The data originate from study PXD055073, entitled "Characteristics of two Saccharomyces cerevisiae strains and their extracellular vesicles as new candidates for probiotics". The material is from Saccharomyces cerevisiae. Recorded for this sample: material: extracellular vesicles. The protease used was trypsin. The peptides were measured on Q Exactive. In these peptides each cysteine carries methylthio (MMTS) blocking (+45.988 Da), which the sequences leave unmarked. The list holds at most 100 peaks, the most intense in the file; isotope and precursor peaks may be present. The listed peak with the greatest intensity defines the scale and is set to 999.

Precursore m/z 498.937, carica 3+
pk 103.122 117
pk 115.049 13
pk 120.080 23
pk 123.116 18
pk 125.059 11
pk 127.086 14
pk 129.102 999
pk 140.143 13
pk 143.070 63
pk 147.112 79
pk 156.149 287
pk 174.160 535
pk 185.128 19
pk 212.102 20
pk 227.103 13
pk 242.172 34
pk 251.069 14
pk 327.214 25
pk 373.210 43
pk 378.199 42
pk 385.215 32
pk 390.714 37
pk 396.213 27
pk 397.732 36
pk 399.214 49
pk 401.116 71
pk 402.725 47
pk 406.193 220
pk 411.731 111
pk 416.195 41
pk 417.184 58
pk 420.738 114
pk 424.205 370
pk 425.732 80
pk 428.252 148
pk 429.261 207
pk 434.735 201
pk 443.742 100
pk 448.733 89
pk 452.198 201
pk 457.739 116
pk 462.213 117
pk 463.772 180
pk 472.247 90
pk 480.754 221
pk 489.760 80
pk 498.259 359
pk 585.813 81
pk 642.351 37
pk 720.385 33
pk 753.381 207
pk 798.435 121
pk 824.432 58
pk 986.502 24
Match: GGPLAIEHSIFPEK (prob. 90%)
Modified residues: none; Formula: C69H107N17O20; Share of listed intensity explained: 21%; Cleavages seen: 7 of 13; Protein match: Imidazoleglycerol-phosphate dehydratase (HIS3, P06633); Organism: Saccharomyces cerevisiae; Precursor neutral mass: 1493.789 Da
Fragment assignments: 129.102 -> y1-H2O, 585.813 -> y10++, 147.112 -> y1, 373.210 -> y3, 642.351 -> y11++, 720.385 -> y6, 986.502 -> y8, 120.080 -> immonium F, 212.102 -> b3, 115.049 -> b2